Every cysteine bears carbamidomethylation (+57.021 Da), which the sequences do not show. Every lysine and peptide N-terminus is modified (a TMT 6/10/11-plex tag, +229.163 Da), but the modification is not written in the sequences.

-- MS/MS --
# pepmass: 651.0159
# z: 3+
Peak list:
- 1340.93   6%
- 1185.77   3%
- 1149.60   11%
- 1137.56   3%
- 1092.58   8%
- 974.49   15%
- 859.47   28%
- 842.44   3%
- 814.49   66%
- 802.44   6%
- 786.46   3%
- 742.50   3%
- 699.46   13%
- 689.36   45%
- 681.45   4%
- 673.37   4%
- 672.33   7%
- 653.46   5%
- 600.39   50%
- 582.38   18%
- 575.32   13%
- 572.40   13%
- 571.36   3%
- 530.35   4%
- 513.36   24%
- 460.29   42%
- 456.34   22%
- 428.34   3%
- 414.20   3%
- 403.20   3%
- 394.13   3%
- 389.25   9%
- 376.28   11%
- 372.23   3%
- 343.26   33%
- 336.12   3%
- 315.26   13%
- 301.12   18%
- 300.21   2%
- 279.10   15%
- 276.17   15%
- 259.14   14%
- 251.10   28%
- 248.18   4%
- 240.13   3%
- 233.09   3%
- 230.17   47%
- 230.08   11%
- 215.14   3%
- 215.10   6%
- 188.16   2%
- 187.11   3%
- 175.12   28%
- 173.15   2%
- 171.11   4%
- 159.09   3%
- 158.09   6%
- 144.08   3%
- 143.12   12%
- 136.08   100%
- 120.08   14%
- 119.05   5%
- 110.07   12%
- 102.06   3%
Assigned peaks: 175.12 -> y1 +R; 276.17 -> y2 +T; 389.25 -> y3 +I; 460.29 -> y4 +A; 575.32 -> y5 +D; 689.36 -> y6 +N; 802.44 -> y7 +I; 859.47 -> y8 +G; 974.49 -> y9 +D; 1137.56 -> y10 +Y; 343.26 -> b1 +L; 456.34 -> b2 +L; 513.36 -> b3 +G; 600.39 -> b4 +S; 699.46 -> b5 +V; 814.49 -> b6 +D; 1092.58 -> b8 +YD; 1149.60 -> b9 +G; 158.09 -> y1-NH3; 259.14 -> y2-NH3; 372.23 -> y3-NH3; 672.33 -> y6-NH3; 842.44 -> y8-NH3; 582.38 -> b4-H2O; 681.45 -> b5-H2O; 315.26 -> a1; 428.34 -> a2; 572.40 -> a4; 143.12 -> int. LG-CO; 171.11 -> int. LG; 187.11 -> int. SV; 215.10 -> int. VD; 215.14 -> int. IT; 230.08 -> int. ND; 251.10 -> int. DY-CO; 279.10 -> int. DY; 301.12 -> int. NDA; 336.12 -> int. YDG; 394.13 -> int. DYD; 414.20 -> int. INDA; 136.08 -> imm Y; 230.17 -> cleaved tag
Shortlist:
1. LLGSVDYDGINDAITR (very strong, 99%)
Elemental formula: C82[13C]4H140N21[15N]O29
Precursor error: -0.1 ppm
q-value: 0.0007
Protein: Phosphatidylinositol 4-phosphate 3-kinase C2 domain-containing subunit beta (PIK3C2B, O00750)
Position in protein: 222-237
Measured neutral mass: 1950.026 Da

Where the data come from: The sample comes from Homo sapiens. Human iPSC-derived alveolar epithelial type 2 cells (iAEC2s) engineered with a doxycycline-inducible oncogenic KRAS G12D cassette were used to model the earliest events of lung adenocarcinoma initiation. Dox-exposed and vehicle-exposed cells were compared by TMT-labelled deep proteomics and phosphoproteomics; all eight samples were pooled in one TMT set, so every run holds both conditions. Sample details: strain: iPSC line with NKX2-1 GFP and SFTPC tdTomato reporters; material: iPSC-derived alveolar epithelial type 2 cells; genotype: doxycycline-inducible KRAS G12D in AAVS1; extract: whole proteome; tmt mix: doxycycline vs vehicle. The protease used was trypsin. Acquisition instrument: Q Exactive HF-X. Note that fragments of known charge are reported as if singly charged.